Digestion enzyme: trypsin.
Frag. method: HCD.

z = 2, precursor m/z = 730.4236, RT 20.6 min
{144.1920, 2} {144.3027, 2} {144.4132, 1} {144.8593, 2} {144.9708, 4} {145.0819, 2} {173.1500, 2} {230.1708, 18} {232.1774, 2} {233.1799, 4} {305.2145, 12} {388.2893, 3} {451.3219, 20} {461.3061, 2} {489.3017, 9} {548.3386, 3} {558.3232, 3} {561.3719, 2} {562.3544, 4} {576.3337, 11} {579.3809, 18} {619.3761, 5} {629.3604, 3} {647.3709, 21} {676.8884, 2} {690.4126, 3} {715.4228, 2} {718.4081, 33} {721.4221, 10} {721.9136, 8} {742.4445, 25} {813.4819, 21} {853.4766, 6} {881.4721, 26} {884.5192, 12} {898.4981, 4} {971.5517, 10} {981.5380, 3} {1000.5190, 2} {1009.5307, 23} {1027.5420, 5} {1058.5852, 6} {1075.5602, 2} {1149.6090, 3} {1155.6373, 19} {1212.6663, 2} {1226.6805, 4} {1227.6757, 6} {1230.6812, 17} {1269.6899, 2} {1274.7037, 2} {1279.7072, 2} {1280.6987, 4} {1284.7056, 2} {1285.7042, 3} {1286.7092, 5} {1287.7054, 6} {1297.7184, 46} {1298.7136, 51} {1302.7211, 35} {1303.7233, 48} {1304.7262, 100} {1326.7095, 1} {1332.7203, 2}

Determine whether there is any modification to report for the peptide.
Reportable modification: yes; a TMTpro tag on the N-terminus and a TMTpro tag on K8.

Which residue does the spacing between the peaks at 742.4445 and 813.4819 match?
The residue mass of alanine (A) is 71.0371, which matches the gap of 71.0374.

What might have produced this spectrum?
  (+304.21)-PSSAAYQK(+304.21) | 99%

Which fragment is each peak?
| m/z | ion |
|---|---|
| 305.2145 | intact tag |
| 451.3219 | y1 |
| 461.3061 | a2 |
| 489.3017 | b2 |
| 548.3386 | a3 |
| 558.3232 | b3-H2O |
| 561.3719 | y2-H2O |
| 562.3544 | y2-NH3 |
| 576.3337 | b3 |
| 579.3809 | y2 |
| 619.3761 | a4 |
| 629.3604 | b4-H2O |
| 647.3709 | b4 |
| 690.4126 | a5 |
| 718.4081 | b5 |
| 721.4221 | precursor-H2O++ |
| 721.9136 | precursor-NH3++ |
| 742.4445 | y3 |
| 813.4819 | y4 |
| 853.4766 | a6 |
| 881.4721 | b6 |
| 884.5192 | y5 |
| 971.5517 | y6 |
| 981.5380 | a7 |
| 1009.5307 | b7 |
| 1058.5852 | y7 |

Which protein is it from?
Syndecan-2 (Sdc2, P43407), residues 187 to 194.